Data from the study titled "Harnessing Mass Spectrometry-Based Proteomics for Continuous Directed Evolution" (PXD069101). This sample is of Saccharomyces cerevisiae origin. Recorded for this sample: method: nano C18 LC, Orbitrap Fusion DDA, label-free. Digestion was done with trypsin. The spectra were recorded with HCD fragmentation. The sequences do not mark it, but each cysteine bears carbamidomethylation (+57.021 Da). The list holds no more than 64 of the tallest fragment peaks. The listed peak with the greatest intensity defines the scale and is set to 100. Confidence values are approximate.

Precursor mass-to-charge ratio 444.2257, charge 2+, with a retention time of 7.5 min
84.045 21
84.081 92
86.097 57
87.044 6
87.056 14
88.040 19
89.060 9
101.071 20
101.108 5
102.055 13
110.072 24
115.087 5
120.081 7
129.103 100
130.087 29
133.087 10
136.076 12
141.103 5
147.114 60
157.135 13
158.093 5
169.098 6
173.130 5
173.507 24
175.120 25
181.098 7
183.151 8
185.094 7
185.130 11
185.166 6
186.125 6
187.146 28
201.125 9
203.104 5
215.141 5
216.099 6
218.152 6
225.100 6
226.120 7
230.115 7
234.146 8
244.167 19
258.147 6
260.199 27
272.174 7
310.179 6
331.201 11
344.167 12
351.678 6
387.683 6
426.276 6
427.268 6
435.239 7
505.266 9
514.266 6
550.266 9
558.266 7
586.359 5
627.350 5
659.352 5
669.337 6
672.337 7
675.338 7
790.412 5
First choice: ISHDYPR - strong, 90%
Formula: C39H58N12O12; Monoisotopic mass: 886.4297 Da; Mass error: +8.0 ppm; Intensity explained: 22%; Backbone bonds with an ion: 6 of 6; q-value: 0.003; Protein's organism: Saccharomyces cerevisiae; Residues the ladder does not order: none
Fragment ions:
  86.097 Imm-L/I
  88.040 Imm-D
  110.072 Imm-H
  136.076 Imm-Y
  158.093 y1-NH3
  173.130 a2
  175.120 y1
  201.125 b2
  272.174 y2
  344.167 y5^2
  387.683 y6^2
  435.239 y3
  550.266 y4